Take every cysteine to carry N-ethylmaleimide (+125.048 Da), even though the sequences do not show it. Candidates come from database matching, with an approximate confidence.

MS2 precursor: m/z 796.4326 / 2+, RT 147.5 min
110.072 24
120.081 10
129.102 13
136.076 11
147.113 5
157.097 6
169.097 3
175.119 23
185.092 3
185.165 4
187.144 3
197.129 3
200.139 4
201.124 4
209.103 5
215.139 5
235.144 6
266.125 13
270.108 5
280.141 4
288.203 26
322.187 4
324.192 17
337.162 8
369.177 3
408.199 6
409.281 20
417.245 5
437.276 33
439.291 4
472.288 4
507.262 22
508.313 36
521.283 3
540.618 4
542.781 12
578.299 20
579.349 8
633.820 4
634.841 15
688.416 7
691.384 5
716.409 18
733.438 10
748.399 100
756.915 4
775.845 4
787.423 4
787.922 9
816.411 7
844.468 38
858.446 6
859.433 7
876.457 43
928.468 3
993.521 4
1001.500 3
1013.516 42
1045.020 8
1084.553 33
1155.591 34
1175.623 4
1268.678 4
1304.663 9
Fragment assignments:
mz,ion
175.119,y1 +R
288.203,y2 +L
417.245,y3 +E
748.399,y6 +PAY
876.457,y7 +Q
1013.516,y8 +H
507.262,y8(2+)
1084.553,y9 +A
542.781,y9(2+)
1155.591,y10 +A
578.299,y10(2+)
1268.678,y11 +I
634.841,y11(2+)
691.384,y12(2+) +L
324.192,b3 +[Gln->pyro-Glu]-QVL
437.276,b4 +I
508.313,b5 +A
579.349,b6 +A
716.409,b7 +H
844.468,b8 +Q
1175.623,b11 +PAY
1304.663,b12 +E
858.446,y7-18
859.433,y7-17
409.281,a4
688.416,a7
787.423,precursor-18(2+)
787.922,precursor-17(2+)
169.097,PA internal
209.103,AH internal
266.125,HQ internal
280.141,AAH internal
337.162,AHQ internal
408.199,AAHQ internal
110.072,imm H
136.076,imm Y
Call: [Gln->pyro-Glu]-QVLIAAHQPAYELR
Confidence: confident, 99%
Competing matches: -
Modified residues: cyclisation to pyroglutamate on the N-terminus
Chemical formula: C73H114N20O20
Calculated mass: 1590.8518 Da
Bonds covered: 10 of 13
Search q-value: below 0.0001
Source protein: Acetyl-CoA carboxylase, isoform A (Acc, A1Z784)
Protein positions: 1219-1232
Species: Drosophila melanogaster
Precursor neutral mass: 1590.851 Da
Order not fixed by the main ion series: Q1-V2, P9-Y11

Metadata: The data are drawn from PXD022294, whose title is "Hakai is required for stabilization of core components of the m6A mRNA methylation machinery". Organism: Drosophila melanogaster. The sample: strain: S2R+; material: cells; genotype: control knockdown (lacZ dsRNA). The protease here was trypsin. The instrument in this experiment was Q Exactive Plus; ions were fragmented by HCD.